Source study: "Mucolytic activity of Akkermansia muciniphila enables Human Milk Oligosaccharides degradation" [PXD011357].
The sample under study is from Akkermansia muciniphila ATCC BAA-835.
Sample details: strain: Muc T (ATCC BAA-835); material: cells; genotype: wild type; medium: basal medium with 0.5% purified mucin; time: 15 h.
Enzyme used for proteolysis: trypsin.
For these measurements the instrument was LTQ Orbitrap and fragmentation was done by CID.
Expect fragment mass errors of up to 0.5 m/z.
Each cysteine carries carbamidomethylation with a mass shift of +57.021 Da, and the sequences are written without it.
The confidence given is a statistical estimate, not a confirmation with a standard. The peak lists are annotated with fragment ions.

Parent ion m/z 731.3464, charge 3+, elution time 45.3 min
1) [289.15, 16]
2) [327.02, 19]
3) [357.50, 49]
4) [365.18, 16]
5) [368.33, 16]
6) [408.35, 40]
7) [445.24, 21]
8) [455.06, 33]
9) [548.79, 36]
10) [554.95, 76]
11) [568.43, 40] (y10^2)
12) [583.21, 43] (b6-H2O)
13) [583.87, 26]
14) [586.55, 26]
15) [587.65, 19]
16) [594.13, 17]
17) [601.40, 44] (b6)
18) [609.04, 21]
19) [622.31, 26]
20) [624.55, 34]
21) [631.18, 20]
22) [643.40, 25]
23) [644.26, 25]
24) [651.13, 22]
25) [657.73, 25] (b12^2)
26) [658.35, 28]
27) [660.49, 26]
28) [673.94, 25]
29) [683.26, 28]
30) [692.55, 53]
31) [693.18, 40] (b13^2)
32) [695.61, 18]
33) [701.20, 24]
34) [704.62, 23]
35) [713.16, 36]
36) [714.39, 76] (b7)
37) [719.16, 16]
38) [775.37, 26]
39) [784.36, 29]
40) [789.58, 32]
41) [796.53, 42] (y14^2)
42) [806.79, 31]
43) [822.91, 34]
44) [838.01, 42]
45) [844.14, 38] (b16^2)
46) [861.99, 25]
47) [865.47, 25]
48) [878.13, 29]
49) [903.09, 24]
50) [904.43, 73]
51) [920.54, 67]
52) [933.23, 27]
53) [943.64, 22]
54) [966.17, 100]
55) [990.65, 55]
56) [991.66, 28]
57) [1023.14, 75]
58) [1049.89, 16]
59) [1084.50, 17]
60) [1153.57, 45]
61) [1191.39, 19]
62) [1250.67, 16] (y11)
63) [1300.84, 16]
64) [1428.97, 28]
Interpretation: AEDALTLDLDQEAACALMNK
Estimated confidence: probable
Elemental formula: C90H150N24O35S2; Calculated monoisotopic mass: 2191.0137 Da; Mass error: +1.7 ppm; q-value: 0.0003; Protein match: Non-specific serine/threonine protein kinase (Amuc_1769, B2UMN1); Taxon: Akkermansia muciniphila